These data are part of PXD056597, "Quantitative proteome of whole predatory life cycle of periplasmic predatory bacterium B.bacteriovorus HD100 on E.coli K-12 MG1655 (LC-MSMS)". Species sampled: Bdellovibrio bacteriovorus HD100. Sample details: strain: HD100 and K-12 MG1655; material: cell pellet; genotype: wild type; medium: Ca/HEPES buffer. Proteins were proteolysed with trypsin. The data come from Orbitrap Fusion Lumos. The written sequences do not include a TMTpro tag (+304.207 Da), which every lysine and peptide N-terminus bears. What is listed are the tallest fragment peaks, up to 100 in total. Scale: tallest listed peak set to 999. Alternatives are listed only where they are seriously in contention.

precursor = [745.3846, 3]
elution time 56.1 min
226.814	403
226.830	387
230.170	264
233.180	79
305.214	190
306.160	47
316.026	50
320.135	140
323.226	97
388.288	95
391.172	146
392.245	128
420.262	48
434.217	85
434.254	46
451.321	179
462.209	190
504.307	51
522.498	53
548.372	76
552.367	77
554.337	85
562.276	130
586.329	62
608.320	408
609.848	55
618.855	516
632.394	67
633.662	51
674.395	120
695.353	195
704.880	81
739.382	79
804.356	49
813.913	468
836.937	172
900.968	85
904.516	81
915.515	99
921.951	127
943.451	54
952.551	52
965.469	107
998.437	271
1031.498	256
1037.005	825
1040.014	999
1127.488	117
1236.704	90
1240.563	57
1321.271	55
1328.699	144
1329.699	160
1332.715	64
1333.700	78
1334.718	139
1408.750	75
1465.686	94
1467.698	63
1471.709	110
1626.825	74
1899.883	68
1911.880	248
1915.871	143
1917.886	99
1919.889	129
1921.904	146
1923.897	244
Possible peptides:
1) STDSMGDELKQQMR (0.99)
Mods: only the fixed ones; Calculated monoisotopic mass: 2233.1328 Da; Intensity explained: 33%; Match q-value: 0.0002; Protein match: Putative sec-independent protein translocase protein (tatB, Q6MGQ8); Neutral mass: 2233.132 Da; Stretches of unproven order: T2-D3, G6-D7, M13-R14
Ion assignments:
  618.855 y7^2+
  813.913 y11^2+
  608.320 b3
  998.437 b7
  695.353 b4
  305.214 whole tag
  836.937 b10^2+
  562.276 y4
  392.245 b1
  921.951 y13^2+
  1127.488 b8
  1236.704 y7
  434.217 y3
  554.337 y6^2+
  900.968 b11^2+
  704.880 y9^2+
  739.382 precursor-H2O^3+
  1408.750 y9
  1626.825 y11
  1240.563 b9
  609.848 y7-H2O^2+
  306.160 y2